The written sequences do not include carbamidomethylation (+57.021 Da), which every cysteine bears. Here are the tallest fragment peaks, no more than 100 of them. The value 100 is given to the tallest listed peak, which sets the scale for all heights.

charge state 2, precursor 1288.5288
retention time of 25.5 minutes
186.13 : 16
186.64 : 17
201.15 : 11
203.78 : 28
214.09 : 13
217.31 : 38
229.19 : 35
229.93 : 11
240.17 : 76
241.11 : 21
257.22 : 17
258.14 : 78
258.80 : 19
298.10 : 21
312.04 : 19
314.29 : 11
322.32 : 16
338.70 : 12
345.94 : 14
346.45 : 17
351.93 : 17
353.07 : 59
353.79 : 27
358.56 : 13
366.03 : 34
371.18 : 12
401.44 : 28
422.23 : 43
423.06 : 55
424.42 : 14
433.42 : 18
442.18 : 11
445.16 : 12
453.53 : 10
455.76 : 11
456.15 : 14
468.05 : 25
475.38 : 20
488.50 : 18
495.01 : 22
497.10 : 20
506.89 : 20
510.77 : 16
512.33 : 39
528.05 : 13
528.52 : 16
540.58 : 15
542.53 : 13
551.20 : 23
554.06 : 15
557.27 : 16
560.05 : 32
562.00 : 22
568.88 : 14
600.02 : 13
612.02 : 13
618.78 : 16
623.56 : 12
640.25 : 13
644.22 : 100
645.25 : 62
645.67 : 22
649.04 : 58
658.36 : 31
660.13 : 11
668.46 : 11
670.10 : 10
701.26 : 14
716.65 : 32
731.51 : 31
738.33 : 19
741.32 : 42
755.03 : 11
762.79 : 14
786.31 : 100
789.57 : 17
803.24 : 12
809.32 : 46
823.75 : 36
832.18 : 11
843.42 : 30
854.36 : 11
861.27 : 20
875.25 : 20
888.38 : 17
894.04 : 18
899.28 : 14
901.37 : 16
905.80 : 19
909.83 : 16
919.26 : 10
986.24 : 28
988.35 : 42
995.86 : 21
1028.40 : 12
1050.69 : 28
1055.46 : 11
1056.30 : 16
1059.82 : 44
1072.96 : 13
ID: EQLSEVEGSGEDDQGDDHSESAQK [99%]
Molecular formula: C100H154N30O50
Share of listed intensity explained: 23%
Cleavages seen: 8 of 23
Protein's organism: Mus musculus
Interpreted peaks:
m/z 229.93: a2
m/z 240.17: b2-H2O
m/z 258.14: b2
m/z 353.07: b3-H2O
m/z 371.18: b3
m/z 649.04: y6
m/z 716.65: y13++
m/z 786.31: y7
m/z 809.32: y15++
m/z 854.36: b8-H2O
m/z 901.37: y8
m/z 1059.82: y20++

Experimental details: The sample material stems from Mus musculus. Experimental condition: material: oncogene-expressing (E1A, HRas G12V) mouse embryonic fibroblasts; genotype: control shRNA (Renilla); medium: DMEM with 10% FBS. The digesting enzyme was trypsin. Note that the data were acquired on Orbitrap Eclipse with HCD fragmentation. Low-resolution MS/MS; allow 0.5 m/z on fragment masses.